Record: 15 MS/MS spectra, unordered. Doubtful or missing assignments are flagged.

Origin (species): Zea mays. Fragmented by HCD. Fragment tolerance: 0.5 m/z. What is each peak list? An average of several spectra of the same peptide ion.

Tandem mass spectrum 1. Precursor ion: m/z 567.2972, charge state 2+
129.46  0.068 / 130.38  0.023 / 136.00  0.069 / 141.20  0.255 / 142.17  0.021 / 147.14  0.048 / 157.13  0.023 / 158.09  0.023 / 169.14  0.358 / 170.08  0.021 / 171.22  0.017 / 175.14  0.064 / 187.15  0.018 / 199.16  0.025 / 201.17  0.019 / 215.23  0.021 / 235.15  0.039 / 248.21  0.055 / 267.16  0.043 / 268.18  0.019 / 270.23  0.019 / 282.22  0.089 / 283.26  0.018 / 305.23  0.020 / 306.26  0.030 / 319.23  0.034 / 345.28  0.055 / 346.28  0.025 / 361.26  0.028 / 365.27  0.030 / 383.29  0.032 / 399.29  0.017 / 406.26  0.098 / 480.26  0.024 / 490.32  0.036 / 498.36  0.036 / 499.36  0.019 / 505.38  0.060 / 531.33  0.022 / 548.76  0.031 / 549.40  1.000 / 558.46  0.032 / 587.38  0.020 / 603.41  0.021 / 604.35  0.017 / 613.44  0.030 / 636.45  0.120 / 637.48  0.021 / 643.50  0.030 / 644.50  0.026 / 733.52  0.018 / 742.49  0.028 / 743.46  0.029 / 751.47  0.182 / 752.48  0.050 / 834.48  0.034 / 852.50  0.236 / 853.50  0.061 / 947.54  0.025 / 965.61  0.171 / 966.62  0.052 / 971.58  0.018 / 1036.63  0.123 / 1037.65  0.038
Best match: PALTN(deam)MVSATK [99%]
Bonds covered: 10 of 10
Ions assigned:
  169.14 b2
  141.20 a2
  852.50 y8
  751.47 y7
  965.61 y9
  1036.63 y10
  636.45 y6
  406.26 y4
  282.22 b3
  853.50 y8 iso1
  505.38 y5
  248.21 y2
  966.62 y9 iso1
  752.48 y7 iso1
  147.14 y1
  1037.65 y10 iso1
  498.36 b5
  834.48 y8-H2O
  319.23 y3
  558.46 prec-H2O++
  383.29 b4
  365.27 b4-H2O
  947.54 y9-H2O
  480.26 b5-H2O
  637.48 y6 iso1

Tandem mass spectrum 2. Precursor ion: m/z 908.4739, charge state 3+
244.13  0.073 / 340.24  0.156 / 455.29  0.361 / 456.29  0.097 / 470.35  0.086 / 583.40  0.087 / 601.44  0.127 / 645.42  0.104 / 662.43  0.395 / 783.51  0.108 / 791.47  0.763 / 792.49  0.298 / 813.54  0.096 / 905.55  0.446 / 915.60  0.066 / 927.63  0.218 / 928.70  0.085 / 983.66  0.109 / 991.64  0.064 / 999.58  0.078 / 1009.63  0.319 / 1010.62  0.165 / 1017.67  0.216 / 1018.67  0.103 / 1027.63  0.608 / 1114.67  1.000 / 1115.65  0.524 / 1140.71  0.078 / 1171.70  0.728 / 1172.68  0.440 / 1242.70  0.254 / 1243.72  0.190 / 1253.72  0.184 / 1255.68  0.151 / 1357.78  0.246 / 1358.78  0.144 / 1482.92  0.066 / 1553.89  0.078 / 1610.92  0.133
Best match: LIGATSHFVTPELDAGPIIEQMVER [90%]
Bonds covered: 9 of 24
Ions assigned:
  1114.67 y9
  791.47 y6
  1171.70 y10
  1027.63 b10
  1115.65 y9 iso1
  1172.68 y10 iso1
  662.43 y5
  1009.63 b10-H2O
  792.49 y6 iso1
  1242.70 y11
  1357.78 y12
  1017.67 y8
  1243.72 y11 iso1
  1253.72 b12
  1010.62 b10-H2O iso1
  1358.78 y12 iso1
  645.42 y5-NH3
  1018.67 y8 iso1
  999.58 y8-H2O

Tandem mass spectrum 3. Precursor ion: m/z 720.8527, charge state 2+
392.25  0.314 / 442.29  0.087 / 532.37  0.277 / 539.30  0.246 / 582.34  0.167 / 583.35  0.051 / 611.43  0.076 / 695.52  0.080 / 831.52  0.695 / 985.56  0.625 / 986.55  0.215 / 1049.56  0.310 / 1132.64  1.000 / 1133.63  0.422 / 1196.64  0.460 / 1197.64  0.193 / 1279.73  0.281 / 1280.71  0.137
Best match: PFFM(ox)AIWVEER [99%]
Bonds covered: 5 of 10
Ions assigned:
  831.52 y6
  1196.64 y9
  392.25 b3
  1049.56 y8
  532.37 y4
  539.30 b4
  1197.64 y9 iso1
  582.34 a5

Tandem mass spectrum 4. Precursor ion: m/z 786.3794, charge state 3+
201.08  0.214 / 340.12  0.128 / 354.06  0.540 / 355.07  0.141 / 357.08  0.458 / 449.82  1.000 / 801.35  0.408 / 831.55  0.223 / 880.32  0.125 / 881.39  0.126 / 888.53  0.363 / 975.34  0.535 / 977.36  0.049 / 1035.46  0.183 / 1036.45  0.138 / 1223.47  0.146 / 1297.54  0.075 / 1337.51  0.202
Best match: MPQQPGGPQVNGMHPPSTAGVNR [90%]
Bonds covered: 8 of 22
Ions assigned:
  449.82 y9++
  357.08 b3
  801.35 y8
  888.53 y18++
  831.55 y16++
  201.08 a2
  1337.51 y13
  1035.46 y10
  1223.47 y12
  1036.45 y10 iso1
  340.12 b3-NH3
  881.39 y9-NH3
  880.32 y9-H2O or y18-NH3++
  977.36 b20-NH3++

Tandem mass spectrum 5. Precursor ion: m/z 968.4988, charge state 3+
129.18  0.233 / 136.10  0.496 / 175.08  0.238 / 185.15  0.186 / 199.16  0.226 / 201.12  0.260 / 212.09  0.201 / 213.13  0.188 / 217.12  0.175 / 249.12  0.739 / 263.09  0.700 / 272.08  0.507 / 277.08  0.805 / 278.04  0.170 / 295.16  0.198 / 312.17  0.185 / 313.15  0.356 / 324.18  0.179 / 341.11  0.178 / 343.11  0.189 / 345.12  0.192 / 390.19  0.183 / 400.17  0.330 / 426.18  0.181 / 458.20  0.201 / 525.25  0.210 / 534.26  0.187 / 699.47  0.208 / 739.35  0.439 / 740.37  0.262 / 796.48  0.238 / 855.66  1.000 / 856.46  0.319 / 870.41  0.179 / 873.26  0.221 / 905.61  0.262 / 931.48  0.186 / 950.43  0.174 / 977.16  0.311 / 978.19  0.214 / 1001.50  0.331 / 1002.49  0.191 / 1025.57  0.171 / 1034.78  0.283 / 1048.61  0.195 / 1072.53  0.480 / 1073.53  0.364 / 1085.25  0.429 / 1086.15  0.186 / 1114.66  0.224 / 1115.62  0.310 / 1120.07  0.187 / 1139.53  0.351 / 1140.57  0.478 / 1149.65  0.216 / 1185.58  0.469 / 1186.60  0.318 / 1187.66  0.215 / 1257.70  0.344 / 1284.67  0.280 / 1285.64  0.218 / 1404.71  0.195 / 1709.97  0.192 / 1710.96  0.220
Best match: LYLSEQTDGSVPN(deam)TLVIANC(cam)EVVKPR [65%] or LYLSEQ(deam)TDGSVPNTLVIANC(cam)EVVKPR [25%] or LYLSEQTDGSVPNTLVIAN(deam)C(cam)EVVKPR [5%]
Ions assigned (top candidate):
  855.66 y15++
  277.08 b2
  249.12 a2
  272.08 y2
  136.10 immonium Y
  1072.53 y9
  1140.57 y21-H2O++
  1185.58 y10
  1085.25 y20++
  1073.53 y9 iso1
  1257.70 y23++
  1001.50 y8
  400.17 y3
  1186.60 y10 iso1
  1284.67 y11
  905.61 y16++
  201.12 y3++
  175.08 y1
  1710.96 y15
  1285.64 y11 iso1
  1149.65 y21++
  699.47 y12++
  1002.49 y8 iso1
  390.19 b3
  870.41 y7-NH3
  950.43 b8

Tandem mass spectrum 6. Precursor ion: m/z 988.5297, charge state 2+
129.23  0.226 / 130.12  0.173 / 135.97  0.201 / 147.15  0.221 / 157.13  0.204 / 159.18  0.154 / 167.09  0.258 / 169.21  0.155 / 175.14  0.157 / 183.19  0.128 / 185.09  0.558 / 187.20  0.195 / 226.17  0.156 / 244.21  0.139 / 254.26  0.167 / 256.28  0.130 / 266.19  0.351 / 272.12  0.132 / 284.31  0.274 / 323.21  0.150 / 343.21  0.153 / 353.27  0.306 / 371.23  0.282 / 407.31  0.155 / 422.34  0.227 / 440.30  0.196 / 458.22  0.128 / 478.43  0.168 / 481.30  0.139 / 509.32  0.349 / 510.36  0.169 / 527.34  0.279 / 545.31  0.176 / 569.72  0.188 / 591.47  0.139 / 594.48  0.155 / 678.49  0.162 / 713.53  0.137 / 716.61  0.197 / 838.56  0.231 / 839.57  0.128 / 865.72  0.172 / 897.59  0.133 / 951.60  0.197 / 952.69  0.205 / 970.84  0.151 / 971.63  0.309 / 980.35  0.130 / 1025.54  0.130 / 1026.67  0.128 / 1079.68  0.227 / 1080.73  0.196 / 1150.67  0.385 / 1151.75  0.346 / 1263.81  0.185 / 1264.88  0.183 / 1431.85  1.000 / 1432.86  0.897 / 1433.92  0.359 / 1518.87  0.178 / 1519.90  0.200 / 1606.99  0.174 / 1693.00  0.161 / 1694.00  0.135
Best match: PSVSSSPALAQLC(cam)SLAFIK [99%]
Bonds covered: 15 of 18
Ions assigned:
  1431.85 y13
  1432.86 y13 iso1
  185.09 b2
  1150.67 y10
  266.19 b3-H2O
  1151.75 y10 iso1
  353.27 b4-H2O
  371.23 b4
  527.34 b6-H2O
  284.31 b3
  167.09 b2-H2O
  838.56 y7
  1079.68 y9
  129.23 y1-H2O
  147.15 y1
  157.13 a2
  1519.90 y14 iso1
  716.61 y13++
  951.60 y8
  440.30 b5-H2O
  1080.73 y9 iso1
  1263.81 y11
  1264.88 y11 iso1
  1518.87 y14
  545.31 b6
  478.43 y4
  678.49 y6
  1693.00 y16
  407.31 y3
  343.21 a4
  591.47 y5
  713.53 b8
  1694.00 y16 iso1
  897.59 b10
  256.28 a3
  1025.54 b11
  839.57 y7 iso1
  458.22 b5

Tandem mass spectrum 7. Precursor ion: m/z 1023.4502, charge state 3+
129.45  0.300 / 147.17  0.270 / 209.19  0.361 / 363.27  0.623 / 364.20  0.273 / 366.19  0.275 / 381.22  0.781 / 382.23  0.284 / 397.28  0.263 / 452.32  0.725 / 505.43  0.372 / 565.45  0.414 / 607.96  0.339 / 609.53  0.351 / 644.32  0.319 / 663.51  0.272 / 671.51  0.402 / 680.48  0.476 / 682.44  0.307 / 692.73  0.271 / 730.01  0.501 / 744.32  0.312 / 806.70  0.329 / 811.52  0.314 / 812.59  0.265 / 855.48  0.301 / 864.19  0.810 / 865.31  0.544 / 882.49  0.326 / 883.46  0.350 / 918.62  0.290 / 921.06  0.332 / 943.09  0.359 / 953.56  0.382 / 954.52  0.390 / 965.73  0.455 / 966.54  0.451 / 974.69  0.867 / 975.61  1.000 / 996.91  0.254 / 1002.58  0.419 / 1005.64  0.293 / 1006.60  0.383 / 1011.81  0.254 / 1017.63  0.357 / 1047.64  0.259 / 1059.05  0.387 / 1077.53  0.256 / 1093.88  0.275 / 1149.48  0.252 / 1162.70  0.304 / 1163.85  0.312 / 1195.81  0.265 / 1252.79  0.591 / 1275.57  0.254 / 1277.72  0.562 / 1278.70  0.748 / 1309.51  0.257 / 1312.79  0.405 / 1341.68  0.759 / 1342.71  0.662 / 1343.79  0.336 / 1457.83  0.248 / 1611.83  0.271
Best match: NEHALDMAAPVHGN(deam)PGDPNGSM(ox)DDYSLVK [55%] or NEHALDMAAPVHGNPGDPN(deam)GSM(ox)DDYSLVK [40%]
Ions assigned (top candidate):
  381.22 b3
  1341.68 y12
  452.32 b4
  1342.71 y12 iso1
  1252.79 y24++
  730.01 b14++ or y21+++
  680.48 b6
  565.45 b5
  671.51 y12++
  953.56 b9
  1017.63 prec-H2O+++
  609.53 y5
  882.49 b8
  811.52 b7
  744.32 b22+++
  382.23 b3 iso1
  1093.88 y21++
  663.51 b13-H2O++ or b6-NH3
  147.17 y1
  397.28 b7-H2O++
  1309.51 y25++

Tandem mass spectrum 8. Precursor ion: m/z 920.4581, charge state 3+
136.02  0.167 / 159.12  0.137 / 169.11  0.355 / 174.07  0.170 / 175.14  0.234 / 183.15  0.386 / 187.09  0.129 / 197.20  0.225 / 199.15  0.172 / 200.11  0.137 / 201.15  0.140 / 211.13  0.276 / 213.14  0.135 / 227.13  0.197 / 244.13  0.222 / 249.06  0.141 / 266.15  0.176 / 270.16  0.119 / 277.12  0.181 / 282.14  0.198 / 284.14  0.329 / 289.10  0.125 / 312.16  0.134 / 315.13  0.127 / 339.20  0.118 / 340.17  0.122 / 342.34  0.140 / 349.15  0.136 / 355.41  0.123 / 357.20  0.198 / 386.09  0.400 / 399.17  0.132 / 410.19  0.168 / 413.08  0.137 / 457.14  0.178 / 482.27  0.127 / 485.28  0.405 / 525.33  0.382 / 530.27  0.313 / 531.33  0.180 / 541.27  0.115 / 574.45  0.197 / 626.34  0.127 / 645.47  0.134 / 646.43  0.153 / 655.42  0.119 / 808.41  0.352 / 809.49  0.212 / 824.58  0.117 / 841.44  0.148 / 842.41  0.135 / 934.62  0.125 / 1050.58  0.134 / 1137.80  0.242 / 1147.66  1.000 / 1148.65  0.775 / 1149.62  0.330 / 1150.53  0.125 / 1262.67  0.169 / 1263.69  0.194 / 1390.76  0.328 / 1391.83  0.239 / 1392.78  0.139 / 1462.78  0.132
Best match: M(ox)DPVATWGLTPLAGADPEIYDLLER [75%] or MDPVATW(ox)GLTPLAGADPEIYDLLER [15%]
Ions assigned (top candidate):
  1147.66 y9
  1148.65 y9 iso1
  808.41 y6
  1390.76 y12
  530.27 b5 or y4
  1391.83 y12 iso1
  175.14 y1
  809.49 y6 iso1
  574.45 y9++
  1262.67 y10
  136.02 immonium Y
  159.12 immonium W
  645.47 y5
  1050.58 y8
  399.17 y3-H2O
  934.62 y17-H2O++

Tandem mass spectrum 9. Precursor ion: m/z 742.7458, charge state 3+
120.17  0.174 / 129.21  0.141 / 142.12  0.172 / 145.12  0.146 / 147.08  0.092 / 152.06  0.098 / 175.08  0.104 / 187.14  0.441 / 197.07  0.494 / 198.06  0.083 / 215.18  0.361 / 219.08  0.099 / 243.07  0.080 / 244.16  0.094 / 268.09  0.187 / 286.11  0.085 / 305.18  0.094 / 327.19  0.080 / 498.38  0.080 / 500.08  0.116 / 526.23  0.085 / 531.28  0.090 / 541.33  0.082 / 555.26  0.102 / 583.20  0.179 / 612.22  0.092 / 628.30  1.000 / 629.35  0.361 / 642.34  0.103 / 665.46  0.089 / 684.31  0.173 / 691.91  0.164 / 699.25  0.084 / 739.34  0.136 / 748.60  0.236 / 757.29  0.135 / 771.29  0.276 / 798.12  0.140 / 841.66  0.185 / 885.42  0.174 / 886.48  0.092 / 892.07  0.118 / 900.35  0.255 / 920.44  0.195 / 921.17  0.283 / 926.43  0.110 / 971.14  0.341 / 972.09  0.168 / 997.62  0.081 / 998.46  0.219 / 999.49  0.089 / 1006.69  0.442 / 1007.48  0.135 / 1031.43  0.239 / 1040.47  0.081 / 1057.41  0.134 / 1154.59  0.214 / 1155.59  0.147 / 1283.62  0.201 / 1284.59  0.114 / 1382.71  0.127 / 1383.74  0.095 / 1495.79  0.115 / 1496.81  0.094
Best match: LTATGTSVLVEGVIKEPPEGTK [99%]
Bonds covered: 18 of 21
Ions assigned:
  628.30 y6
  197.07 b2-H2O
  1006.69 y20++
  187.14 a2
  629.35 y6 iso1
  215.18 b2
  971.14 y19++
  748.60 y14++
  998.46 y9
  1154.59 y11
  1283.62 y12
  920.44 y18++
  268.09 b3-H2O
  841.66 y16++
  885.42 y8
  691.91 y13++
  1155.59 y11 iso1
  798.12 y15++
  739.34 y7-H2O or y14-H2O++
  757.29 y7
  1057.41 y21++
  1382.71 y13
  892.07 y17++
  1495.79 y14
  1284.59 y12 iso1
  642.34 y12++
  1383.74 y13 iso1
  1496.81 y14 iso1
  305.18 y3
  147.08 y1
  886.48 y8 iso1
  531.28 y5
  999.49 y9 iso1
  286.11 b3
  1040.47 b21++
  997.62 y20-H2O++

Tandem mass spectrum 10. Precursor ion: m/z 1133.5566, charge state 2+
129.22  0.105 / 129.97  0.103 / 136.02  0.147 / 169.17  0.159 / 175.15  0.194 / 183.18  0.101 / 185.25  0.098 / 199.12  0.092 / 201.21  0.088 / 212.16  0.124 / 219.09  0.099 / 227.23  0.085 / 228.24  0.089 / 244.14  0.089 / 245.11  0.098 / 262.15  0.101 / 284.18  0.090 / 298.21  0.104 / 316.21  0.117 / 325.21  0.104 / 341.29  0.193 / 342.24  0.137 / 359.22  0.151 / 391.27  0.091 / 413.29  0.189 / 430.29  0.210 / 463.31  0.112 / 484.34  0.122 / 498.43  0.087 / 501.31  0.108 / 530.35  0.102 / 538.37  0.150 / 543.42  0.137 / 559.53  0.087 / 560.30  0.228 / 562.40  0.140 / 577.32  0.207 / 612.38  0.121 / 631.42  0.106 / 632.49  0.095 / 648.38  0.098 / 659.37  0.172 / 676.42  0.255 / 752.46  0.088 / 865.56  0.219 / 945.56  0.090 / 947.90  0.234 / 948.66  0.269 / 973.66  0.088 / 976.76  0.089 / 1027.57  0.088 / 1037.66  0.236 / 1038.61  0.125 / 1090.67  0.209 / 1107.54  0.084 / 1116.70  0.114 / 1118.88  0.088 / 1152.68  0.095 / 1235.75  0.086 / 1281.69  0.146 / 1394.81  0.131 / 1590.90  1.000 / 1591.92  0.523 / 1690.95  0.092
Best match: NPFAM(ox)VPVLEDGDLTLFESR [99%]
Bonds covered: 15 of 19
Ions assigned:
  1590.90 y14
  1591.92 y14 iso1
  676.42 b6
  1037.66 y9
  560.30 b5-NH3
  865.56 y7
  430.29 b4
  577.32 b5
  175.15 y1
  341.29 b3-H2O
  413.29 b4-NH3
  659.37 b6-NH3
  359.22 b3
  538.37 y4
  1281.69 y11
  1394.81 y12
  1038.61 y9 iso1
  212.16 b2
  262.15 y2
  648.38 a6
  1152.68 y10
  391.27 y3
  244.14 y2-H2O
  752.46 y6

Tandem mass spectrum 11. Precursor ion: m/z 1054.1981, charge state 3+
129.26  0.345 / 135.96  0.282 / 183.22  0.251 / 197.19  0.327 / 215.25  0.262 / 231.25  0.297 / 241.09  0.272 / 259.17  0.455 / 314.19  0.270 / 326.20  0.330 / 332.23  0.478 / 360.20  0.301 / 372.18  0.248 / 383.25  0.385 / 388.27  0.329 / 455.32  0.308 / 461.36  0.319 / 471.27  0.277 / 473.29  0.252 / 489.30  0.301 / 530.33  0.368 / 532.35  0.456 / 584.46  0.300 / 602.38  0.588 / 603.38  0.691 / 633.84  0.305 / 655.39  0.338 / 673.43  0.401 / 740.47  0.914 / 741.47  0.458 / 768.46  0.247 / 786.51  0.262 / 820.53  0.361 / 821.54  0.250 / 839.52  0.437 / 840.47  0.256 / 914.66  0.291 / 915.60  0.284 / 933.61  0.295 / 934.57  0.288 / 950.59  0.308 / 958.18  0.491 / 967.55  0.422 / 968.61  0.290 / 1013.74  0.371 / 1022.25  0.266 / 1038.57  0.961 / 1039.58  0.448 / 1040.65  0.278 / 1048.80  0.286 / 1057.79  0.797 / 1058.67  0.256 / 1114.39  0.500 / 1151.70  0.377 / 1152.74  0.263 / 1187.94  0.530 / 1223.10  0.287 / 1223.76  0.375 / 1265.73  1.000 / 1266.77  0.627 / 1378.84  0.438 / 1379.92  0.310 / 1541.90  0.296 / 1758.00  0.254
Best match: LTEEEIAFIAQSATNYIN(deam)LAQVHAAENAK [40%] or LTEEEIAFIAQSATN(deam)YINLAQVHAAENAK [30%] or LTEEEIAFIAQ(deam)SATNYINLAQVHAAENAK [20%] or LTEEEIAFIAQSATNYINLAQ(deam)VHAAENAK [5%]
Ions assigned (top candidate):
  1038.57 y10
  740.47 y7
  603.38 y6
  602.38 b5
  1187.94 y22++
  1114.39 y21++
  332.23 y3
  741.47 y7 iso1
  532.35 y5
  1039.58 y10 iso1
  839.52 y8
  967.55 y9
  1151.70 y11
  1223.76 y23++
  129.26 y1-H2O
  326.20 b3-H2O
  197.19 b2-H2O
  461.36 y4
  455.32 b4-H2O
  231.25 y4++
  933.61 b8
  968.61 y9 iso1
  135.96 immonium Y
  314.19 y3-H2O
  1152.74 y11 iso1
  786.51 b7
  215.25 b2
  840.47 y8 iso1
  1758.00 y16
  473.29 b4
  768.46 b7-H2O

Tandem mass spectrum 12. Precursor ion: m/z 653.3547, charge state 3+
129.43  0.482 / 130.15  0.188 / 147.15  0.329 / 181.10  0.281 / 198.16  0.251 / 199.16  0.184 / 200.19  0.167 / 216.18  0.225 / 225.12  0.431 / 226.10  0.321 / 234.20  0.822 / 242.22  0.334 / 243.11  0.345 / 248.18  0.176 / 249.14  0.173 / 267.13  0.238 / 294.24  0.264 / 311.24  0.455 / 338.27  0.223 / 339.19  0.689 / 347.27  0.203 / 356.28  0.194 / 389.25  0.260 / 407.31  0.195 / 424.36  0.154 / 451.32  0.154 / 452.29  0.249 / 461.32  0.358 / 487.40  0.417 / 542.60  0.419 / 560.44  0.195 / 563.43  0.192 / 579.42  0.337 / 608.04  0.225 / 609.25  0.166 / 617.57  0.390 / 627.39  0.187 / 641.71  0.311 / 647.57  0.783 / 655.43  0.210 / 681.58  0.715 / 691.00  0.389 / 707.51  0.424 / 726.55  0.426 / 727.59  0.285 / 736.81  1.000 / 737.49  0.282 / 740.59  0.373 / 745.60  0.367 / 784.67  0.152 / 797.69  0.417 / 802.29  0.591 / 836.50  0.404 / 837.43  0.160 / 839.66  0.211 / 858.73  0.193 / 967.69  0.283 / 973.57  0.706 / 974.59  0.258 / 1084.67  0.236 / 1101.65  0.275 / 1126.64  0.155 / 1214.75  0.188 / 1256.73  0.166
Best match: QNLLQFLQHEFVNISK [99%]
Bonds covered: 14 of 15
Ions assigned:
  234.20 y2
  647.57 prec-H2O+++
  681.58 y11++
  973.57 y8
  339.19 b3-NH3
  802.29 y13++
  225.12 b2-H2O
  707.51 y6
  487.40 y8++
  836.50 y7
  691.00 b11-H2O++
  740.59 b12-H2O++
  745.60 y12++
  461.32 y4
  243.11 b2
  147.15 y1
  1101.65 y9
  974.59 y8 iso1
  452.29 b4-NH3
  216.18 y2-H2O
  608.04 y10++
  338.27 b3-H2O
  347.27 y3
  560.44 y5
  356.28 b3
  858.73 y14++
  130.15 y1-NH3
  1214.75 y10
  837.43 y7 iso1
  451.32 b4-H2O

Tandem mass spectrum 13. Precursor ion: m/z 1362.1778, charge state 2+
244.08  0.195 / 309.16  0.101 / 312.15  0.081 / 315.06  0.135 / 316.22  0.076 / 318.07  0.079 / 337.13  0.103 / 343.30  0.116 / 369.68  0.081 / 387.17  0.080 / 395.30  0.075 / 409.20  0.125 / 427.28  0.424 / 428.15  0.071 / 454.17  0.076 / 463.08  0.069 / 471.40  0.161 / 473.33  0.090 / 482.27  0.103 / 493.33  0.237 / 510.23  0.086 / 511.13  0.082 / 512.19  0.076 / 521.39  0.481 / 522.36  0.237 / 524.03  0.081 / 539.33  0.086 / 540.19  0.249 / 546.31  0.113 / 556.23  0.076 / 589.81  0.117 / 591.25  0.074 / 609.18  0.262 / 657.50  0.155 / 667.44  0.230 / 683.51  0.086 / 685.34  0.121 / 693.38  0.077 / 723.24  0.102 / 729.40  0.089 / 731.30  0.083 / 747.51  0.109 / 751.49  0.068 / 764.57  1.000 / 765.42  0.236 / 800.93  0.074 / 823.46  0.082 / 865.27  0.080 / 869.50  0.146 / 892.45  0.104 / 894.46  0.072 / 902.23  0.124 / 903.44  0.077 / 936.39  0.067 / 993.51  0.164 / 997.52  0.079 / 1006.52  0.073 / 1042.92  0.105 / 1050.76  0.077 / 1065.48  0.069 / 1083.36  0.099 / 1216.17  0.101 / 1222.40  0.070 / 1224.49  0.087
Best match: QISDLSANGTAIESNDNTQPPVQVPK [90%]
Bonds covered: 7 of 25
Ions assigned:
  764.57 y7
  427.28 b4-NH3
  540.19 b5-NH3
  765.42 y7 iso1
  667.44 y6
  244.08 y2
  993.51 y9
  471.40 y4
  869.50 b9-NH3
  343.30 y3
  747.51 y7-NH3
  892.45 y8
  539.33 b5-H2O
  312.15 b3-NH3
  454.17 y4-NH3
  428.15 b4-NH3 iso1

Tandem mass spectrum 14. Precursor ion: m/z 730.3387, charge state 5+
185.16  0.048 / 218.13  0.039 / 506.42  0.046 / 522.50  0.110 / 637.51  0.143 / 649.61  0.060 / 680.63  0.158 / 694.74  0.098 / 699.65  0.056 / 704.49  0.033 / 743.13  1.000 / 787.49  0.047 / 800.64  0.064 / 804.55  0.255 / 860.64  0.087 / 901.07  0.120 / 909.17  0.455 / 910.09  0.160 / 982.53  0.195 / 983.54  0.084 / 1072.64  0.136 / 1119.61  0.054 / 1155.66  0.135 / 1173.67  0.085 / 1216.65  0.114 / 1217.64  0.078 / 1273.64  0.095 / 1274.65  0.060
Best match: LGVVHSHGGEVTWMDLLC(cam)GDPNGPHSDEEYLAR [90%]
Bonds covered: 15 of 32
Ions assigned:
  743.13 y13++
  909.17 y16++
  982.53 y8
  680.63 b13++
  637.51 y11++
  1072.64 b11
  1155.66 b12-H2O
  1216.65 y10
  522.50 y4
  694.74 y12++
  1273.64 y11
  1173.67 b12
  983.54 y8 iso1
  1217.64 y10 iso1
  800.64 y14++
  1274.65 y11 iso1
  1119.61 y9
  185.16 b4++
  787.49 b8
  506.42 b5

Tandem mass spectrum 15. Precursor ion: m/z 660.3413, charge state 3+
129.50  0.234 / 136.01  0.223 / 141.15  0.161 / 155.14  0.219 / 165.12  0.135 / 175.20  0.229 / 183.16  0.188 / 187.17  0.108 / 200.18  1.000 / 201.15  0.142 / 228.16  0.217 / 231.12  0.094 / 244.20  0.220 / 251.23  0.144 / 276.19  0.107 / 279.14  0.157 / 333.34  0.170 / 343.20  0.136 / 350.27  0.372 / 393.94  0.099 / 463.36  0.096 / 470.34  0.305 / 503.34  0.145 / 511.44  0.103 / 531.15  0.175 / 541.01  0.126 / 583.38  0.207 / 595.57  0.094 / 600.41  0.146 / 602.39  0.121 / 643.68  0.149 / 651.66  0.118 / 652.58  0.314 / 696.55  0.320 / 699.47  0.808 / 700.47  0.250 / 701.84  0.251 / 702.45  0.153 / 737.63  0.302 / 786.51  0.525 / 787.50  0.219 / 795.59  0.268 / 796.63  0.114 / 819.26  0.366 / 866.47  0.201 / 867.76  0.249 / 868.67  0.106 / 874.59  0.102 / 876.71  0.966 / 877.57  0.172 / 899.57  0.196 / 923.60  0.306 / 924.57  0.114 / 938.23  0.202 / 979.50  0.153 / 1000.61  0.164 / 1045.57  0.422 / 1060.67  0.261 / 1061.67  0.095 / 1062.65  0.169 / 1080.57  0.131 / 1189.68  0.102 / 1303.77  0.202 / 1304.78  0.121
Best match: NIDYAVNEHQVLLHASR [99%]
Bonds covered: 14 of 16
Ions assigned:
  200.18 a2
  876.71 y15++
  819.26 y14++
  696.55 y6
  652.58 y11++
  923.60 y8
  470.34 y4
  737.63 y13++
  795.59 y7
  1060.67 y9
  701.84 y12++
  175.20 y1
  136.01 immonium Y
  244.20 y2-H2O
  228.16 b2
  583.38 y5
  1303.77 y11
  531.15 y9++
  333.34 y3
  343.20 b3
  1304.78 y11 iso1
  924.57 y8 iso1
  796.63 y7 iso1
  1189.68 y10
  1061.67 y9 iso1
  595.57 y10++